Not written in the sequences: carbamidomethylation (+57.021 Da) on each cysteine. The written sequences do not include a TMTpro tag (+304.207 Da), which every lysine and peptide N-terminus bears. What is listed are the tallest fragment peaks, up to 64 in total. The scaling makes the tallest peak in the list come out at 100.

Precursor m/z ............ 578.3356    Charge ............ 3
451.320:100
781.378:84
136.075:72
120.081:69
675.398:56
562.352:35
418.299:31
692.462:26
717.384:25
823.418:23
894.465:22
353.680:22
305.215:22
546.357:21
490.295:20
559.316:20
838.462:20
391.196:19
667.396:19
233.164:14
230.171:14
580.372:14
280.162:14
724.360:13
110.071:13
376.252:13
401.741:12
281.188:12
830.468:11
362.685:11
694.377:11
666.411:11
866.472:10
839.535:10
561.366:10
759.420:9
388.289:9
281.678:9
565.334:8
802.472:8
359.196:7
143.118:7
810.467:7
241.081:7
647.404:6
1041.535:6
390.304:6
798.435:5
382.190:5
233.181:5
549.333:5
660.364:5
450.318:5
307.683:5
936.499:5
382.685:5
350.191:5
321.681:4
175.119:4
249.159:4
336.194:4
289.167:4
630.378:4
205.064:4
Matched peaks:
* 451.320 = y_1
* 692.462 = y_3
* 839.535 = y_4
* 376.252 = b_1
* 490.295 = b_2
* 724.360 = b_4
* 781.378 = b_5
* 894.465 = b_6
* 1041.535 = b_7
* 561.366 = y_2-H2O
* 562.352 = y_2-NH3
* 281.678 = y_2-NH3++
* 559.316 = b_3-H2O
* 660.364 = b_4-CH4SO
* 717.384 = b_5-CH4SO
* 830.468 = b_6-CH4SO
* 549.333 = a_3
* 866.472 = a_6
* 205.064 = M(ox)G internal
* 120.081 = F immonium
* 305.215 = intact tag
Shortlist:
* ANSM(ox)GLFLQK: firm, 99%
Formula: C65[13C]14H131N15[15N]4O21S | Precursor error: +0.6 ppm | Protein: Squalene synthase (FDFT1, P37268) | Position in protein: 204-213 | Order not shown by the fragments: S3-M4, L8-Q9

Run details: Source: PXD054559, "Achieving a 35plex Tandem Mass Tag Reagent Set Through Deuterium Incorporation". The specimen is from Homo sapiens. Conditions of this sample: material: cells. Cleaved with trypsin. Tandem mass spectra were obtained by HCD.